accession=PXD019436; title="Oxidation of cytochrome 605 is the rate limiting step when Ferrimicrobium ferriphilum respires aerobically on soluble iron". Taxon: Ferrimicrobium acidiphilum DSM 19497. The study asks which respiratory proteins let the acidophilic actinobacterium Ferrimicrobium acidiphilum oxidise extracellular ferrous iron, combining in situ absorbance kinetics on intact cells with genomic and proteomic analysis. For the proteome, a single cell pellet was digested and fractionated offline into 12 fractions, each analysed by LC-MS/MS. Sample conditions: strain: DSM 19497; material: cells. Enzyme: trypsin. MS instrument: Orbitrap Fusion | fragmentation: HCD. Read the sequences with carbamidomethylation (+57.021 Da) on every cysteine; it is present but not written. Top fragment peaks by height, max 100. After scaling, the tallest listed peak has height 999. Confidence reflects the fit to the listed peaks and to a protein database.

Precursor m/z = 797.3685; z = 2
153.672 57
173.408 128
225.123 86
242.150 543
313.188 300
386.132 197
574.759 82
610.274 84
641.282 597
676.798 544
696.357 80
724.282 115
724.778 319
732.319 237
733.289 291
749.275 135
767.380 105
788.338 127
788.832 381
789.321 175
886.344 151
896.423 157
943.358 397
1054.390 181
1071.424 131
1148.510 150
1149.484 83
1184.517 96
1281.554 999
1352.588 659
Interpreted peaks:
225.12  b2-NH3+
242.15  b2+
313.19  b3+
386.13  y3+
641.28  y11++
676.80  y12++
732.32  y13-NH3++
749.28  y6+
886.34  y7+
943.36  y8+
1054.39  y9-NH3+
1071.42  y9+
1184.52  y10+
1281.55  y11+
1352.59  y12+
Top hit: IQAPIQGHYAEHDD
Match confidence: 99%
Lower-ranked matches: nothing close
Theoretical neutral mass: 1592.7219 Da; Share of listed intensity explained: 69%; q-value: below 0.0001; Protein match: Carboxymethylenebutenolidase (clcD1, A0A0D8FWP9); Measured neutral mass: 1592.722 Da; Termini: one end was not made by the enzyme; Residues the ladder does not order: I1-Q2, Y9-E11, H12-D14